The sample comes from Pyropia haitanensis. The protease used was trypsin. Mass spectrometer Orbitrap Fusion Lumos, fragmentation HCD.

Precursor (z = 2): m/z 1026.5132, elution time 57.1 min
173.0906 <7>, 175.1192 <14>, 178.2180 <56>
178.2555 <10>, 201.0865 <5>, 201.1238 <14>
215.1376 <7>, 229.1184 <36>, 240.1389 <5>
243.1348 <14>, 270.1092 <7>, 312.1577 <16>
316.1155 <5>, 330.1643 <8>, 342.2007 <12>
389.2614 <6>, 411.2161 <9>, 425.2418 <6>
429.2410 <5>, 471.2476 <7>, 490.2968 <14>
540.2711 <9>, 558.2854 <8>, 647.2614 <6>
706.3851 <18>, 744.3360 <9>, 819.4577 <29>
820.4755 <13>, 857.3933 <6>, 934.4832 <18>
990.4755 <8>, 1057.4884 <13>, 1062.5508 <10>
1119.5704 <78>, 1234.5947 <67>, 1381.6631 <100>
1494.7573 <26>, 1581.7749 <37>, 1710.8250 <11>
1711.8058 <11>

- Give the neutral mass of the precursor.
  Multiplying (m/z − 1.00728) by 2 gives a neutral mass of 2051.012 Da.

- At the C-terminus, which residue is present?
  That is arginine (R).

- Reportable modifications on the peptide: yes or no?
  No reportable modification.

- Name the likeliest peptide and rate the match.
  VEIESLFDGQDLSETLTR (99%)

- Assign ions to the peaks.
  175.1192	y1+
490.2968	y4+
706.3851	y6+
819.4577	y7+
934.4832	y8+
1062.5508	y9+
1119.5704	y10+
1234.5947	y11+
1381.6631	y12+
1494.7573	y13+
1581.7749	y14+
1710.8250	y15+
229.1184	b2+
342.2007	b3+
471.2476	b4+
558.2854	b5+
990.4755	b9+
540.2711	b5-H2O+
201.1238	a2+
215.1376	int. TL
243.1348	int. EI
312.1577	int. IES-H2O
330.1643	int. IES

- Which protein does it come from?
  Endoplasmic reticulum-localizing HSP70 protein (NyBiP1, A0AA86J4Q4, Pyropia yezoensis), residues 329 to 346 (shared; other genes: 2).

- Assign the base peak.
  The signal at m/z 1381.6631 corresponds to y12+, namely the last 12 residues (FDGQDLSETLTR), charge 1+.